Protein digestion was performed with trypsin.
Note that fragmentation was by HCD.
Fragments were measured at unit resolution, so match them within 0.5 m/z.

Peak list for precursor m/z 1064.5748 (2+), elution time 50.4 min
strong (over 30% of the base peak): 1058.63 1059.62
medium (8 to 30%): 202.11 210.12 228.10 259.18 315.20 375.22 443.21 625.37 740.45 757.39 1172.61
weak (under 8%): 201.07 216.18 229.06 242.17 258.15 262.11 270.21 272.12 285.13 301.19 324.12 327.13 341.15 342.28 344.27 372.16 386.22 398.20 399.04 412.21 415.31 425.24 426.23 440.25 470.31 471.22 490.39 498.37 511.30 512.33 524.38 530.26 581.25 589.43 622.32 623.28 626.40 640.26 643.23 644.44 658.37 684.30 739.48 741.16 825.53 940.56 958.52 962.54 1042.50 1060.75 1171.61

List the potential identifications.
#1 NSGLASQVISIPPFQVDLSR, 99%

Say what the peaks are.
- y9, 1058.63
- b3, 259.18
- y3, 375.22
- b2, 202.11
- b8, 757.39
- b5, 443.21
- b8-17, 740.45
- b4, 372.16
- y10, 1171.61
- b5-17, 426.23
- b10-17, 940.56
- b7, 658.37
- a4, 344.27
- a5, 415.31
- b6, 530.26
- b8-18, 739.48
- b5-18, 425.24
- b6-18, 512.33
- y5, 589.43
- y2, 262.11
- b3-17, 242.17
- y4, 490.39
- b7-18, 640.26